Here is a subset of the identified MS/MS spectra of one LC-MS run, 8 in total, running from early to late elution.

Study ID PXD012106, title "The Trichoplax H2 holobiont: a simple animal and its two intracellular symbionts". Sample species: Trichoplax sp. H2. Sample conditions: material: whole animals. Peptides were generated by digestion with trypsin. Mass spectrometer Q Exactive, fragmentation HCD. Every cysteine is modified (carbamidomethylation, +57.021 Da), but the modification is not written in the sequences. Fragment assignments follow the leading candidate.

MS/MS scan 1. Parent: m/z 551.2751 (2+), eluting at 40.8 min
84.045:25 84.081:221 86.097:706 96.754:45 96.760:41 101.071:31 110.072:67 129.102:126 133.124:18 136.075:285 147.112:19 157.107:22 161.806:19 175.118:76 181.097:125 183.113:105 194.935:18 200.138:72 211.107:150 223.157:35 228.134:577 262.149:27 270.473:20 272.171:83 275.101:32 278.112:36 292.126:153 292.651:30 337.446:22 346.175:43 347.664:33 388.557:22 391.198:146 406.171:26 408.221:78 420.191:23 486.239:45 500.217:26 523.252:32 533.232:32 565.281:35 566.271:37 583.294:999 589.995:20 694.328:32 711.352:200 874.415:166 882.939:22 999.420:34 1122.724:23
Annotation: 583.29: y5 | 86.10: immonium L/I | 228.13: b2 | 136.08: immonium Y | 711.35: y6 | 874.42: y7 | 292.13: int(YQ) | 211.11: b2-17 | 391.20: b3 | 175.12: y1 | 200.14: a2 | 110.07: immonium H | 486.24: y4 | 566.27: y5-17 | 278.11: int(NY) | 565.28: y5-18 | 347.66: y6-17(2+) | 694.33: y6-17 | 101.07: immonium Q | 262.15: y2 | 406.17: int(NYQ) | 84.05: immonium Q-17 | 157.11: y1-18
Putative peptide: LNYQPSHSR
Assignment confidence: very high

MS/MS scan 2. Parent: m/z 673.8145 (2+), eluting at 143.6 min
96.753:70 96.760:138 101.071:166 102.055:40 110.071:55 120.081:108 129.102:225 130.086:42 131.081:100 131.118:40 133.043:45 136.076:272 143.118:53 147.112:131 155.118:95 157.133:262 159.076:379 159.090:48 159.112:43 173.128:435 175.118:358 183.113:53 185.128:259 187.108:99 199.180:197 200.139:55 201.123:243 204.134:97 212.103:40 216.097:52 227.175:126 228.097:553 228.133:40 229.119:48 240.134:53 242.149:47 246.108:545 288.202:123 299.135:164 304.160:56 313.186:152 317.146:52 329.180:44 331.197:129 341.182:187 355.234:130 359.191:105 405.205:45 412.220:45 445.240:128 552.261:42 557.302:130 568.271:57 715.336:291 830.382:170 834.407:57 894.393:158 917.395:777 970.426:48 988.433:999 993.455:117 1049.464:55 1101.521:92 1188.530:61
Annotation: 988.43: y8 | 917.40: y7 | 228.10: b3-18 | 246.11: b3 | 173.13: int(SI-28) | 159.08: b2 | 175.12: y1 | 715.34: y5 | 136.08: immonium Y | 157.13: int(IA-28) | 185.13: int(IA) | 201.12: int(SI) | 341.18: b4-18 | 331.20: a4 | 120.08: immonium F | 359.19: b4 | 131.08: a2 | 1101.52: y9 | 568.27: y4 | 304.16: y2 | 183.11: int(SI-18) | 970.43: y8-18 | 405.21: y3 | 412.22: b5-18 | 329.18: int(GSIA) | 102.06: immonium E
Putative peptide: TGSIASDFYTER
Assignment confidence: very high

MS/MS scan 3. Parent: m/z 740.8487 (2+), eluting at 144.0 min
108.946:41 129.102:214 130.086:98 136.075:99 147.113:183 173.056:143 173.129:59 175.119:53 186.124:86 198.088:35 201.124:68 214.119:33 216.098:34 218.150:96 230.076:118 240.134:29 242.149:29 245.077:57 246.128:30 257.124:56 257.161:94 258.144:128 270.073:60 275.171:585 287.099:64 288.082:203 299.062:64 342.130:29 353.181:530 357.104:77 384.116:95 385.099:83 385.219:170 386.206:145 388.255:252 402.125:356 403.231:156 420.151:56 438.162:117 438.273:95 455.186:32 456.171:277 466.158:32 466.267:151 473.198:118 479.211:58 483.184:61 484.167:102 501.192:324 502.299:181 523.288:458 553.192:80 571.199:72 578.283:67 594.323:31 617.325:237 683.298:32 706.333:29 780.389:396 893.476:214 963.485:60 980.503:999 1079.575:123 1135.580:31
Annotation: 980.50: y8 | 275.17: y2 | 780.39: y6 | 402.13: b4 | 501.19: b5 | 617.33: y5 | 893.48: y7 | 129.10: y1-18 | 288.08: b3 | 147.11: y1 | 502.30: y4 | 385.22: y3-18 | 403.23: y3 | 386.21: y3-17 | 173.06: b2 | 258.14: y2-17 | 1079.58: y9 | 230.08: int(DN) | 473.20: a5 | 484.17: b5-17 | 136.08: immonium Y | 130.09: y1-17 | 384.12: b4-18 | 257.16: y2-18 | 186.12: int(NV-28) | 385.10: b4-17 | 571.20: b6-17 | 201.12: int(SL) | 287.10: int(GDN) | 483.18: b5-18 | 270.07: b3-18 | 963.49: y8-17 | 173.13: int(SL-28) | 479.21: int(SLYD) | 257.12: int(QQ) | 214.12: int(NV) | 683.30: b7-18
Putative peptide: DGDNVSLYDVQQK
Assignment confidence: very high

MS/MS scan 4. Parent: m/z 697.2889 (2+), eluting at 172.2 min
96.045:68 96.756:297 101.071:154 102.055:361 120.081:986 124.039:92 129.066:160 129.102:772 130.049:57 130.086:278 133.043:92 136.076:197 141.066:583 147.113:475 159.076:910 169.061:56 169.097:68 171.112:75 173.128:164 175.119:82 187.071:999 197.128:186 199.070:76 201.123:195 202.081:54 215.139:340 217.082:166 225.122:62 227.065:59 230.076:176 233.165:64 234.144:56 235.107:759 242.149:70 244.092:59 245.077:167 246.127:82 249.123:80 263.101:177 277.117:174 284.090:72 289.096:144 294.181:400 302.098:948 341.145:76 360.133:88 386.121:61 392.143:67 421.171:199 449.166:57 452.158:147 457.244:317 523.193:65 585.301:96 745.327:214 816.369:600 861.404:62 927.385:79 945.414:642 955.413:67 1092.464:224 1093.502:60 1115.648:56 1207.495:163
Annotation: 187.07: b2 | 120.08: immonium F | 302.10: b3 | 159.08: a2 | 129.10: y1-18 | 235.11: int(DF-28) | 945.41: y7 | 816.37: y6 | 147.11: y1 | 294.18: y2 | 102.06: immonium E | 457.24: y3 | 130.09: y1-17 | 1092.46: y8 | 745.33: y5 | 421.17: a4 | 136.08: immonium Y | 263.10: int(DF) | 277.12: int(FE) | 245.08: int(ED) | 217.08: int(ED-28) | 1207.50: y9 | 101.07: immonium Q | 452.16: int(CQY) | 289.10: int(CQ) | 585.30: y4 | 133.04: immonium C(cam) | 360.13: int(ACQ) | 249.12: int(FE-28) | 284.09: b3-18 | 392.14: int(EDF) | 523.19: int(ACQY) | 227.07: int(ED-18) | 449.17: b4 | 169.06: b2-18
Putative peptide: GEDFEACQYFK
Assignment confidence: very high

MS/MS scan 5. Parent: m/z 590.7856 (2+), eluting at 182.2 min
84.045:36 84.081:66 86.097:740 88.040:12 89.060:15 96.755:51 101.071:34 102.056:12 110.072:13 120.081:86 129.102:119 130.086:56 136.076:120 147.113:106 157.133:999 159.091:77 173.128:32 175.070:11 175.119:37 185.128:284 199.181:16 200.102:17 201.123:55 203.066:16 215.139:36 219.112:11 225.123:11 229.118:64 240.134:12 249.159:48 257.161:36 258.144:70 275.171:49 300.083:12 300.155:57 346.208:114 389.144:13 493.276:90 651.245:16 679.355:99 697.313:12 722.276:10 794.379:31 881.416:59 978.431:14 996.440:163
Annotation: 157.13: a2 | 86.10: immonium L/I | 185.13: b2 | 996.44: y8 | 129.10: y1-18 | 346.21: y3 | 147.11: y1 | 679.36: y5 | 493.28: y4 | 120.08: immonium F | 159.09: immonium W | 258.14: y2-17 | 84.08: immonium K-17 | 229.12: int(LD) | 881.42: y7 | 300.16: b3 | 130.09: y1-17 | 201.12: int(LD-28) | 275.17: y2 | 257.16: y2-18 | 84.05: immonium Q-17 | 101.07: immonium Q | 794.38: y6 | 200.10: int(AQ) | 203.07: int(DS) | 978.43: y8-18 | 389.14: int(SDW) | 88.04: immonium D | 219.11: int(FA) | 175.07: int(DS-28)
Putative peptide: ALDSDWFAQK
Assignment confidence: very high

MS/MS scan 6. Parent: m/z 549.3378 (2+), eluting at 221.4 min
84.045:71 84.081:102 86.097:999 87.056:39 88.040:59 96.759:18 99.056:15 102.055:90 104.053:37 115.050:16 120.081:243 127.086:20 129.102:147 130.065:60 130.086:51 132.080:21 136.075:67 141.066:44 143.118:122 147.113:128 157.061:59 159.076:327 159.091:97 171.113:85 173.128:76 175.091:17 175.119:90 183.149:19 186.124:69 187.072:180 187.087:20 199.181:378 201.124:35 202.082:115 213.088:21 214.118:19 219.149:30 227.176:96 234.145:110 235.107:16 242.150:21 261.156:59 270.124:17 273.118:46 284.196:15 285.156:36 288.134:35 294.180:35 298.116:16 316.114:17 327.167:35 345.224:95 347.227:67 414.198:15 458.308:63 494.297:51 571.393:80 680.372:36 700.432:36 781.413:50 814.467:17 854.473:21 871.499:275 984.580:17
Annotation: 86.10: immonium L/I | 199.18: a2 | 871.50: y8 | 143.12: int(LG-28) | 227.18: b2 | 345.22: y3 | 102.06: immonium E | 175.12: y1 | 171.11: int(LG) | 571.39: y5 | 84.05: immonium E-18 | 458.31: y4 | 87.06: immonium N | 700.43: y6 | 285.16: int(LGN) | 854.47: y8-17 | 984.58: y9 | 814.47: y7 | 284.20: b3 | 414.20: int(LGNE)
Putative peptide: LLGNELIGIR
Assignment confidence: very high

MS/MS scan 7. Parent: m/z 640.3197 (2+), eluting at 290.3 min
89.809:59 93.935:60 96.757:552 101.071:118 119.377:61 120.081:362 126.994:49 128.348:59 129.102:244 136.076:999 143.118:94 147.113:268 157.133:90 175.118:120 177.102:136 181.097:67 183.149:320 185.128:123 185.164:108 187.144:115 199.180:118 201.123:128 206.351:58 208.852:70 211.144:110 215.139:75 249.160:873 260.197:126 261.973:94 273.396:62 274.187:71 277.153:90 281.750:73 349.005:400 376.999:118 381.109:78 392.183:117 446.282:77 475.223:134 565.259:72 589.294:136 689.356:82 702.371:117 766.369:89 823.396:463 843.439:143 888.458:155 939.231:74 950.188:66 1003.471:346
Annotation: 136.08: immonium Y | 249.16: a2 | 1003.47: y8 | 888.46: y7 | 589.29: y5 | 702.37: y6 | 392.18: b3 | 277.15: b2
Putative peptide: YIDWIGREDL
Assignment confidence: high

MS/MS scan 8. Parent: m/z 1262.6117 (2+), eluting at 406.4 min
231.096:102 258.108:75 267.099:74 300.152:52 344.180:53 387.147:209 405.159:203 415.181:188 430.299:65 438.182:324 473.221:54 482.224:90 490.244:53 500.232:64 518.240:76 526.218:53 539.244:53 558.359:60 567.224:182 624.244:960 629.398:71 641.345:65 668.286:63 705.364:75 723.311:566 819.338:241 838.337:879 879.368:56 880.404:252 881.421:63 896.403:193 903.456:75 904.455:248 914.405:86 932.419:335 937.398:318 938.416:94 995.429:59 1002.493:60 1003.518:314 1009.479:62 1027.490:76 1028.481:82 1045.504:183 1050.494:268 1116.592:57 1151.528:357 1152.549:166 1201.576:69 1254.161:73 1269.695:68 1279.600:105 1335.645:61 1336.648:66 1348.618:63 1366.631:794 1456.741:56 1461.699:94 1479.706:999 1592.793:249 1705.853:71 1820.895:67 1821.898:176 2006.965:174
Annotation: 1479.71: y13 | 624.24: y5 | 838.34: y7 | 1366.63: y12 | 723.31: y6 | 1151.53: y10 | 932.42: b9 | 438.18: y3 | 937.40: y8 | 1050.49: y9 | 1592.79: y14 | 819.34: b8 | 387.15: b4-18 | 405.16: b4 | 415.18: int(LGED) | 1045.50: b10 | 567.22: y4 | 2006.97: y18 | 1279.60: y11 | 231.10: int(TE) | 1461.70: y13-18 | 914.41: b9-18 | 518.24: b5 | 1027.49: b10-18 | 258.11: b3-18 | 1705.85: y15 | 1820.90: y16 | 500.23: b5-18 | 1348.62: y12-18 | 1456.74: b14-18 | 344.18: int(TEL) | 300.15: int(ELG)
Putative peptide: SSTELGEDLILSQTLVDVGECMK
Assignment confidence: very high